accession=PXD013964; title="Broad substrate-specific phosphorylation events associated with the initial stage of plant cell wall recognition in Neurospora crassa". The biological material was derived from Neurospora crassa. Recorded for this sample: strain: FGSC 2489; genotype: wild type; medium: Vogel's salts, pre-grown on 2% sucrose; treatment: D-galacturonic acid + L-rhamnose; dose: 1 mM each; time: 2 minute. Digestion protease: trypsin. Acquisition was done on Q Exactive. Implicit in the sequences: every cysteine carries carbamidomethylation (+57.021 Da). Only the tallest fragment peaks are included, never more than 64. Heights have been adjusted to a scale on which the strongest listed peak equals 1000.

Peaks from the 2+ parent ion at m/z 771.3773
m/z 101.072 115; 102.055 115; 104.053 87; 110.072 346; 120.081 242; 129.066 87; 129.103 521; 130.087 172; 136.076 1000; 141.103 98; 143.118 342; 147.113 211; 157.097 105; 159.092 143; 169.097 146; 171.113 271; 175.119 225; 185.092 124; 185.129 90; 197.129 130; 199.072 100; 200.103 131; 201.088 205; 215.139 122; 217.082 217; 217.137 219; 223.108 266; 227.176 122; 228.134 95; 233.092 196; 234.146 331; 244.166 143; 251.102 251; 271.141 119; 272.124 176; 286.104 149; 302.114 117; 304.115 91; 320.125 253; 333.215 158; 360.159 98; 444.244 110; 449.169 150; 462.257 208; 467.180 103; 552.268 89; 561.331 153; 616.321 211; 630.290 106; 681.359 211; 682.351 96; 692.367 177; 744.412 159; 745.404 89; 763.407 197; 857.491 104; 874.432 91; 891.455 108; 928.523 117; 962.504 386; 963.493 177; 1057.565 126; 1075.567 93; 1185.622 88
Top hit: YSSEIAQAMVEVSK, probability 0.99
Modifications: none; Molecular formula: C66H108N16O24S; Mass error: -2.8 ppm; Cleavages seen: 11 of 13; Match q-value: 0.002; Neutral mass: 1540.740 Da; Residues whose order the peaks leave open: Y1-S2, S3-E4
Peak labels:
m/z 101.072 115 immonium Q; 102.055 115 immonium E; 104.053 87 immonium M; 110.072 346 n/a; 120.081 242 n/a; 129.066 87 n/a; 129.103 521 y1-H2O; 130.087 172 y1-NH3; 136.076 1000 immonium Y; 141.103 98 n/a; 143.118 342 n/a; 147.113 211 y1; 157.097 105 n/a; 159.092 143 n/a; 169.097 146 n/a; 171.113 271 n/a; 175.119 225 n/a; 185.092 124 n/a; 185.129 90 internal IA; 197.129 130 n/a; 199.072 100 internal SE-H2O; 200.103 131 internal AQ; 201.088 205 n/a; 215.139 122 n/a; 217.082 217 internal SE; 217.137 219 n/a; 223.108 266 a2; 227.176 122 n/a; 228.134 95 n/a; 233.092 196 b2-H2O; 234.146 331 y2; 244.166 143 n/a; 251.102 251 b2; 271.141 119 internal AQA; 272.124 176 n/a; 286.104 149 internal SSE-H2O; 302.114 117 n/a; 304.115 91 internal SSE; 320.125 253 b3-H2O; 333.215 158 y3; 360.159 98 internal MVE; 444.244 110 y4-H2O; 449.169 150 b4-H2O; 462.257 208 y4; 467.180 103 b4; 552.268 89 n/a; 561.331 153 y5; 616.321 211 n/a; 630.290 106 n/a; 681.359 211 n/a; 682.351 96 n/a; 692.367 177 y6; 744.412 159 n/a; 745.404 89 y7-H2O; 763.407 197 y7; 857.491 104 n/a; 874.432 91 y8-NH3; 891.455 108 y8; 928.523 117 n/a; 962.504 386 y9; 963.493 177 n/a; 1057.565 126 y10-H2O; 1075.567 93 n/a; 1185.622 88 n/a